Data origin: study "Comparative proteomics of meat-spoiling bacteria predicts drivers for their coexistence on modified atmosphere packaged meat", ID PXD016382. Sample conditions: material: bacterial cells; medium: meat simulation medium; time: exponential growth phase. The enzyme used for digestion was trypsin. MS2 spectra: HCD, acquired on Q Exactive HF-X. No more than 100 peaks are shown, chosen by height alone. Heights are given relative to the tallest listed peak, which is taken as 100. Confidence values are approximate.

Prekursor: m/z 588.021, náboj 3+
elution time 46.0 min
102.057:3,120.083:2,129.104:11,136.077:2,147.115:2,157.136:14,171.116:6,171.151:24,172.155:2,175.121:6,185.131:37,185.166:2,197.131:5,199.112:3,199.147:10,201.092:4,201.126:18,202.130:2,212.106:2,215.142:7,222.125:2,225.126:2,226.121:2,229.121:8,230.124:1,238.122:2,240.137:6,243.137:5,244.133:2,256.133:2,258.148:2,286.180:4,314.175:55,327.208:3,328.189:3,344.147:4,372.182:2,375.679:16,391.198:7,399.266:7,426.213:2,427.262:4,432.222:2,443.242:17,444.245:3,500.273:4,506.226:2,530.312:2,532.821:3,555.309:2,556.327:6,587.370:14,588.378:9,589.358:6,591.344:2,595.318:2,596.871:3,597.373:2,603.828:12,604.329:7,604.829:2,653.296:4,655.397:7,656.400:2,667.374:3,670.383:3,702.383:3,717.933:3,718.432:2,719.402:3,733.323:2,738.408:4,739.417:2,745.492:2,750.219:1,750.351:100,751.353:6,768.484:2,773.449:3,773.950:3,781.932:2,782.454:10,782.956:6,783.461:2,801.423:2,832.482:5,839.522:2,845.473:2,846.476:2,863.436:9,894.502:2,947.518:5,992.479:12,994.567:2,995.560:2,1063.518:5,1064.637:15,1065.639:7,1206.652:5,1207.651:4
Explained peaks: y1 +R 175.12, y4 +PGN 443.24, y4^2+ 222.13, y5 +I 556.33, y6 +V 655.40, y7 +I 768.48, y8 +A 839.52, y10 +PQ 1064.64, y10^2+ 532.82, y11^2+ +K 596.87, y13^2+ +LE 717.93, y14^2+ +E 782.45, b2 +VV 199.15, b3 +E 328.19, b9 994.57, y4-NH3 426.21, y14-H2O^2+ 773.45, a2 171.15, int. ELE 372.18, imm E 102.06, a2 M+1 172.16, y4 M+1 444.25, y11^2+ M+1 597.37, y6 M+1 656.40, y13^2+ M+1 718.43, y14-H2O^2+ M+1 773.95, y14^2+ M+1 782.96, y14^2+ M+2 783.46, y10 M+1 1065.64
Possible identities:
1. VVELEKPQAIVIPGNR: 99%
Modifications: none
Calculated monoisotopic mass: 1761.0149 Da
Backbone bonds with an ion: 10 of 15
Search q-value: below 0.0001
Order not shown by the fragments: L4-E5, P7-Q8, P13-N15